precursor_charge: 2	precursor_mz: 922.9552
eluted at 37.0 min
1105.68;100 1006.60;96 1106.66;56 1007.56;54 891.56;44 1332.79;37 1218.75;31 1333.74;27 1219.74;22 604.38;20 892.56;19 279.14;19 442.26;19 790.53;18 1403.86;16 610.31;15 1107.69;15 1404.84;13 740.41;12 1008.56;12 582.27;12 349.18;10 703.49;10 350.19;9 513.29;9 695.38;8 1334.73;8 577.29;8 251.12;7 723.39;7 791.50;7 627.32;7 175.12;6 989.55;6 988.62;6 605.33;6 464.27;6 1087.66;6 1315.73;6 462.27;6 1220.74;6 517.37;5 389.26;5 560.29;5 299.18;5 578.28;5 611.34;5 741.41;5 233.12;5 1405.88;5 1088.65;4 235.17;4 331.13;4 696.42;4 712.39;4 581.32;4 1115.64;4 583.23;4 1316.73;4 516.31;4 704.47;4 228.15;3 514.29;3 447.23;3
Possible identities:
#1 YDYANLVDTSVSQTLR [99%]
Molecular formula: C80H125N21O29
Precursor mass error: +0.3 ppm
Intensity explained: 82%
Backbone bonds with an ion: 13 of 15
Observed mass: 1843.896 Da
Order not fixed by the main ion series: Y1-D2, T14-L15
Peak annotations:
1105.68;100[y10] 1006.60;96[y9] 1106.66;56[y10 iso1] 1007.56;54[y9 iso1] 891.56;44[y8] 1332.79;37[y12] 1218.75;31[y11] 1333.74;27[y12 iso1] 1219.74;22[y11 iso1] 604.38;20[y5] 892.56;19[y8 iso1] 279.14;19[b2] 442.26;19[b3] 790.53;18[y7] 1403.86;16[y13] 610.31;15[b5-NH3] 1107.69;15[unassigned] 1404.84;13[y13 iso1] 740.41;12[b6] 1008.56;12[unassigned] 582.27;12[unassigned] 349.18;10[unassigned] 703.49;10[y6] 350.19;9[unassigned] 513.29;9[b4] 695.38;8[unassigned] 1334.73;8[unassigned] 577.29;8[unassigned] 251.12;7[a2] 723.39;7[b6-NH3] 791.50;7[y7 iso1] 627.32;7[b5] 175.12;6[y1] 989.55;6[y9-NH3] 988.62;6[y9-H2O] 605.33;6[y5 iso1] 464.27;6[unassigned] 1087.66;6[y10-H2O] 1315.73;6[y12-NH3] 462.27;6[unassigned] 1220.74;6[unassigned] 517.37;5[y4] 389.26;5[y3] 560.29;5[unassigned] 299.18;5[unassigned] 578.28;5[unassigned] 611.34;5[b5-NH3 iso1] 741.41;5[b6 iso1] 233.12;5[unassigned] 1405.88;5[unassigned] 1088.65;4[unassigned] 235.17;4[unassigned] 331.13;4[unassigned] 696.42;4[unassigned] 712.39;4[a6] 581.32;4[unassigned] 1115.64;4[unassigned] 583.23;4[unassigned] 1316.73;4[y12-NH3 iso1] 516.31;4[unassigned] 704.47;4[y6 iso1] 228.15;3[unassigned] 514.29;3[b4 iso1] 447.23;3[unassigned]

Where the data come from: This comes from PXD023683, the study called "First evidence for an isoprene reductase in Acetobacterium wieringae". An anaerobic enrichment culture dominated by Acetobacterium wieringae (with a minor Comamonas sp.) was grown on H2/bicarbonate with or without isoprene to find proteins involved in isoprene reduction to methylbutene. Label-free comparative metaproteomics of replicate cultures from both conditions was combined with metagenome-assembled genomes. Recorded for this sample: organism: enrichment culture (Acetobacterium wieringae and Comamonas sp.); material: cells; medium: H2/bicarbonate minimal medium; treatment: no isoprene; time: 10 days. Proteins were cut into peptides with trypsin. The spectra come from Orbitrap Fusion Lumos, and fragmentation was by HCD. Expect fragment mass errors of up to 0.5 m/z.